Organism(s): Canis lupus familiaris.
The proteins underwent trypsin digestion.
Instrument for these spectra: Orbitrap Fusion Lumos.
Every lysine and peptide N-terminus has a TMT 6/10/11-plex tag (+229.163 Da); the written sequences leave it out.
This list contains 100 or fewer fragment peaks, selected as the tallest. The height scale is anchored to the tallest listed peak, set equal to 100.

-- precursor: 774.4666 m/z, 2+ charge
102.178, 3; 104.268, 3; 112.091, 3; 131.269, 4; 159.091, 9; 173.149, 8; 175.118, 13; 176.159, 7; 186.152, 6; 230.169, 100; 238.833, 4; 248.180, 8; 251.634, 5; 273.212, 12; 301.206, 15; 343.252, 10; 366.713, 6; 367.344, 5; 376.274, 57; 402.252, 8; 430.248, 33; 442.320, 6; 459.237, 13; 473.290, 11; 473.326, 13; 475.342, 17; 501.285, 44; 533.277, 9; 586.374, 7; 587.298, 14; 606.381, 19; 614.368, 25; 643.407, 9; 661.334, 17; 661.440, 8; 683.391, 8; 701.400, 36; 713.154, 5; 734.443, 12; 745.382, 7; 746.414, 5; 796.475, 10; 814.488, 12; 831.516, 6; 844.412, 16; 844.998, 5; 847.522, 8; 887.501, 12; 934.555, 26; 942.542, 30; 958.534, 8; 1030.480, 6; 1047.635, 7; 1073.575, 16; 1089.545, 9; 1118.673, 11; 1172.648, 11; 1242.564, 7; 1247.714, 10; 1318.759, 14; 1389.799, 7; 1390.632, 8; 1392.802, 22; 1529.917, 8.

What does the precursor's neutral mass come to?
It is 1546.919 Da, since (m/z − 1.00728) × 2 gives that value.

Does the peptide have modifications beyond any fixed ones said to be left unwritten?
Negative.

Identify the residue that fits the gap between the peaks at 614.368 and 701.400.
Gap: 87.032 | Match: serine (S) | Residue mass: 87.032

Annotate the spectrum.
376.274: y1
475.342: y2
606.381: y3
734.443: y4
847.522: y5
934.555: y6
1047.635: y7
1118.673: y8
1247.714: y9
301.206: b1
430.248: b2
501.285: b3
614.368: b4
701.400: b5
814.488: b6
942.542: b7
1073.575: b8
1172.648: b9
683.391: b5-H2O
796.475: b6-H2O
273.212: a1
402.252: a2
473.290: a3
586.374: a4
230.169: intact tag

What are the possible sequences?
{"AEAISLQMVK": "99%"}

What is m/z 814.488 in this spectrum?
The m/z 814.488 peak is b6, meaning the first 6 residues (AEAISL), charge 1+.

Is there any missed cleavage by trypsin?
There are none.